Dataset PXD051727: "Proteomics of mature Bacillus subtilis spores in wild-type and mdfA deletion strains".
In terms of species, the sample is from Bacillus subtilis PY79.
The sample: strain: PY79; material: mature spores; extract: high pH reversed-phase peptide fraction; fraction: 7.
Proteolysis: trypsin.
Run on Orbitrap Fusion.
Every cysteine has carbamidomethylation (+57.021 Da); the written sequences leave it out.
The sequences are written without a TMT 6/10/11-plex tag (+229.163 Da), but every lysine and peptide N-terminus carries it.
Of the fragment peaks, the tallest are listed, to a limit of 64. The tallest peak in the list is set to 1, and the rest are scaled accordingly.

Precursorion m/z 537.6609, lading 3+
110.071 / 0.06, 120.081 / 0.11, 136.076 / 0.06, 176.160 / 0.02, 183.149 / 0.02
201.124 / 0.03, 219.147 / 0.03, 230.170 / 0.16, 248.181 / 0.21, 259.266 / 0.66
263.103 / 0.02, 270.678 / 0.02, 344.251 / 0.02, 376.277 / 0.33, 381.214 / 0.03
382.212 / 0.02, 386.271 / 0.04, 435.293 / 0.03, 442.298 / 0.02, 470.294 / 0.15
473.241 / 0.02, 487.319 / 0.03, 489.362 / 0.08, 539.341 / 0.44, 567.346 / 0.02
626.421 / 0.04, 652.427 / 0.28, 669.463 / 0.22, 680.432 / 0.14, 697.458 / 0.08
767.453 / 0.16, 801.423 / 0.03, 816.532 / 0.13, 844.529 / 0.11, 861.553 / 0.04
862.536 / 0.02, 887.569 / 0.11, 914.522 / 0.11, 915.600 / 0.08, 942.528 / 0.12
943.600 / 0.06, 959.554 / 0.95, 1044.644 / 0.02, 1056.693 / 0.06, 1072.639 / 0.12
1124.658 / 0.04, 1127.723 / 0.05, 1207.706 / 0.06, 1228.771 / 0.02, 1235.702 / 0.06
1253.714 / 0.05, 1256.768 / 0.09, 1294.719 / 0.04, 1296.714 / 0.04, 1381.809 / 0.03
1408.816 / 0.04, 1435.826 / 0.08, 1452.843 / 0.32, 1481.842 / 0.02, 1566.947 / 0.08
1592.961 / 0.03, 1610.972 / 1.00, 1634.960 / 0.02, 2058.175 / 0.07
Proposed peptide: RTPLFDLYK 99%
Modifications: only the fixed ones | Molecular formula: C71[13C]8H125N15[15N]2O18 | Monoisotopic mass: 1609.9598 Da | Error: +0.7 ppm | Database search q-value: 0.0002 | From protein: Aminomethyltransferase (gcvT, P54378) | Residues: 4-12 | Order not shown by the fragments: P3-L4
Assignments:
| m/z | ion |
|---|---|
| 376.277 | y1+ |
| 539.341 | y2+ |
| 652.427 | y3+ |
| 767.453 | y4+ |
| 914.522 | y5+ |
| 1124.658 | y7+ |
| 386.271 | b1+ |
| 487.319 | b2+ |
| 697.458 | b4+ |
| 844.529 | b5+ |
| 959.554 | b6+ |
| 1072.639 | b7+ |
| 1235.702 | b8+ |
| 1207.706 | y8-H2O+ |
| 470.294 | b2-NH3+ |
| 567.346 | b3-NH3+ |
| 680.432 | b4-NH3+ |
| 942.528 | b6-NH3+ |
| 669.463 | a4+ |
| 816.532 | a5+ |
| 1044.644 | a7+ |
| 1610.972 | prec+ |
| 263.103 | internal FD |
| 473.241 | internal PLFD |
| 120.081 | Imm-F |
| 136.076 | Imm-Y |
| 230.170 | whole tag |